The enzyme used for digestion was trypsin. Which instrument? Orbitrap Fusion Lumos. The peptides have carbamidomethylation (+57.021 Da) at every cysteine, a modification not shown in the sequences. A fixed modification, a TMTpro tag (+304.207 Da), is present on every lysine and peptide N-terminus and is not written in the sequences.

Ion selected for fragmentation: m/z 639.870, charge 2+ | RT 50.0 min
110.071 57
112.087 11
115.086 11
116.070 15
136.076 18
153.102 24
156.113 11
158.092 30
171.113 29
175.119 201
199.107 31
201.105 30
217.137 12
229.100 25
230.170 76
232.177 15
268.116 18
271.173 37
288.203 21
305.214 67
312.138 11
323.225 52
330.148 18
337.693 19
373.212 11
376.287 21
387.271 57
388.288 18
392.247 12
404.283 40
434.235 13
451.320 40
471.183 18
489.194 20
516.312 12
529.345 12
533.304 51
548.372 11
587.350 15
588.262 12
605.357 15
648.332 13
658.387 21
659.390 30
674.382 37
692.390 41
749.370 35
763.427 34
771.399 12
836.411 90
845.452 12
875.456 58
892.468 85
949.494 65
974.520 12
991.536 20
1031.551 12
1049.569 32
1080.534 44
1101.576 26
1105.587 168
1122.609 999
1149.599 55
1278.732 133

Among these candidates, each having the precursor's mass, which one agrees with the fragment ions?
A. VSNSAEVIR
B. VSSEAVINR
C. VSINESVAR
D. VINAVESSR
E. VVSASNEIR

Option A: VSNSAEVIR.

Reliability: near certain, 99%
Identified fragments: 175.119 -> y1 | 288.203 -> y2 | 387.271 -> y3 | 516.312 -> y4 | 587.350 -> y5 | 674.382 -> y6 | 337.693 -> y6^2 | 875.456 -> y8 | 404.283 -> b1 | 605.357 -> b3 | 692.390 -> b4 | 763.427 -> b5 | 892.468 -> b6 | 991.536 -> b7 | 158.092 -> y1-17 | 271.173 -> y2-17 | 771.399 -> y7-17 | 376.287 -> a1 | 1278.732 -> precursor | 112.087 -> imm R-17 | 305.214 -> whole tag